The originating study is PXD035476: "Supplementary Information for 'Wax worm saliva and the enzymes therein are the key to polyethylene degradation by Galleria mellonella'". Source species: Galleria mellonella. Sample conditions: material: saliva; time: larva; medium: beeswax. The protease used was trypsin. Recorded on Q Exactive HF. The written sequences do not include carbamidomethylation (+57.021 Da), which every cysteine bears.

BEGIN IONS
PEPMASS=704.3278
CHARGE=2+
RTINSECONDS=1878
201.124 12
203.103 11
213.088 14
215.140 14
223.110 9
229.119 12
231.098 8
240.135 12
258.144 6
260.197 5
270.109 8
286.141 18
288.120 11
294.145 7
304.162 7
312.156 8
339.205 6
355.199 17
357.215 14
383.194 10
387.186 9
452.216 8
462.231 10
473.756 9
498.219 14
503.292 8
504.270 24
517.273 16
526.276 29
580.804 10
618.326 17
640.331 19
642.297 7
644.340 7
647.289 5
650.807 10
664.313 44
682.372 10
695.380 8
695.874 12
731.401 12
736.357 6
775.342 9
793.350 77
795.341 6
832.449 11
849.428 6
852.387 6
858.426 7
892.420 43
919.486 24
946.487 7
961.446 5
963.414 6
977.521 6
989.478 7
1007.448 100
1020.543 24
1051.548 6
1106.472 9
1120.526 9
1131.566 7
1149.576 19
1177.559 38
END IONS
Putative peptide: ETGLDVECSLER (firm)
Mods: only the fixed ones
Monoisotopic mass: 1406.6348 Da
Mass error: +4.5 ppm
Intensity explained: 49%
Bond coverage: 7 of 11
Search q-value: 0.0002
From protein: Hemocytin (LOC113515727, A0ABM3N1K1)
Residues: 1685-1696
Organism: Galleria mellonella
Precursor neutral mass: 1406.641 Da
Peak identities: 201.124 [int(SL)], 203.103 [a2], 213.088 [b2-18], 229.119 [int(LD)], 231.098 [b2], 270.109 [b3-18], 286.141 [int(GLD)], 288.120 [b3], 304.162 [y2], 383.194 [b4-18], 387.186 [int(TGLD)], 498.219 [b5-18], 647.289 [y5-17], 664.313 [y5], 775.342 [y6-18], 793.350 [y6], 892.420 [y7], 1007.448 [y8], 1120.526 [y9], 1177.559 [y10]